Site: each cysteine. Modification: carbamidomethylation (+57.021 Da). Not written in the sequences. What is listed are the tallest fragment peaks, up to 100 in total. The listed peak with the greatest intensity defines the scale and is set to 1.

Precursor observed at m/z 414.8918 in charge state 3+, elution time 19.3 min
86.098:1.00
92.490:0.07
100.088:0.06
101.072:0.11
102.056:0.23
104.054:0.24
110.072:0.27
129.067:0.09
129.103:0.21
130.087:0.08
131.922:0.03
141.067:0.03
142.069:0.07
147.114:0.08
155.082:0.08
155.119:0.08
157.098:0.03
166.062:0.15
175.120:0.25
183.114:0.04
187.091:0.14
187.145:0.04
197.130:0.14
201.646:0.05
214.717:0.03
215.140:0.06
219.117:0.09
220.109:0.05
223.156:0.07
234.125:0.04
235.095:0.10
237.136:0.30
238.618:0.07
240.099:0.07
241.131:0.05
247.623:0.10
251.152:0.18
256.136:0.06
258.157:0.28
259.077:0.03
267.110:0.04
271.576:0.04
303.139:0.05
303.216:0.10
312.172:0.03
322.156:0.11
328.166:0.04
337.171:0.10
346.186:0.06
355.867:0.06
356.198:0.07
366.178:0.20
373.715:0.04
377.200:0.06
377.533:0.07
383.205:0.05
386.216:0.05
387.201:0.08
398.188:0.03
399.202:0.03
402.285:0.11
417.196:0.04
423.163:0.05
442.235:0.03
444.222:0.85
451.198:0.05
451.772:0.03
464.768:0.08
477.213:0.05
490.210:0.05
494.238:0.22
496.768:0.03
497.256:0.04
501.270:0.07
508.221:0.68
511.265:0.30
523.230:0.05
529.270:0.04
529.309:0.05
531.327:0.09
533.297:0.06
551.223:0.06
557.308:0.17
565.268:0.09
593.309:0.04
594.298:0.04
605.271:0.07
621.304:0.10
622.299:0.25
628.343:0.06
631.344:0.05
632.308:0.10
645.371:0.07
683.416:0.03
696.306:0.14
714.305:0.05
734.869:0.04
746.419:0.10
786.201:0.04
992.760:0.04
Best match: LHM(ox)VTNEVKR
Confidence in the match: confident, 99%
Other possibilities: none close
Modified residues: oxidation on M3; Molecular formula: C52H91N17O16S; Intensity explained: 29%; Precursor neutral mass: 1241.654 Da; Order taken from the database: none
Annotation: 175.120 is y1; 303.216 is y2; 402.285 is y3; 201.646 is y3^2+; 531.327 is y4; 645.371 is y5; 746.419 is y6; 373.715 is y6^2+; 496.768 is y8^2+; 377.200 is y9^3+; 251.152 is b2; 398.188 is b3; 497.256 is b4; 628.343 is y5-NH3; 464.768 is y8-CH4SO^2+; 223.156 is a2; 86.098 is imm(L/I); 102.056 is imm(E); 104.054 is imm(M); 110.072 is imm(H); 377.533 is y9^3+ M+1
Likely interfering peptide: VHEQQLGEM(ox)R, 3+, precursor 414.87. Ions: 237.136 is b2; 322.156 is y2; 366.178 is b3; 451.198 is y3; 494.238 is b4; 508.221 is y4; 621.304 is y5; 622.299 is b5

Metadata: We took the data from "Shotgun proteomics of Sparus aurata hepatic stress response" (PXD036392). Material from Sparus aurata was analysed. Recorded for this sample: material: liver; trial: hypoxia; time: 48 h. Enzymatic digestion was performed using trypsin. Measured on Q Exactive.